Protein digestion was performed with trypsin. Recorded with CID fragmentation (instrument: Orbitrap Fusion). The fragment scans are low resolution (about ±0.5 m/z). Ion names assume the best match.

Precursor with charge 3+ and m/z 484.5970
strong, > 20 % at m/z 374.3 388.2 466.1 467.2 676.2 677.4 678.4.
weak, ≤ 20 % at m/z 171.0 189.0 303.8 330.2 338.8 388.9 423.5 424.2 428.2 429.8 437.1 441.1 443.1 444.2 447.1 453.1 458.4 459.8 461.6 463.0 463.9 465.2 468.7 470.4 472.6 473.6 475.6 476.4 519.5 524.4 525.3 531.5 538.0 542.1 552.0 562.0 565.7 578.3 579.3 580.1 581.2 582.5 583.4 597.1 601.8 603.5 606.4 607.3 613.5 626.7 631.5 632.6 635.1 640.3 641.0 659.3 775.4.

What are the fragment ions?
519.5 y5, 606.4 y6 +S, 677.4 y7 +A, 171.0 b2 +IG, 465.2 b4 +FF, 579.3 b5 +N, 676.2 b6 +P, 775.4 b7 +V, 388.2 b7++, 467.2 b9++ +AS, 659.3 b6-NH3 or y7-H2O, 607.3 y6 M+1, 678.4 y7 M+1

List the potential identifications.
1. IGFFNPVASGSEVK | secure, 98%

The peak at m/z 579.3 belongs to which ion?
m/z 579.3 is b5: the first 5 residues (IGFFN), charge 1+.

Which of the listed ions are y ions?
y5, y6 and y7.

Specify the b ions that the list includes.
b2, b4, b5, b6, b7 and b9.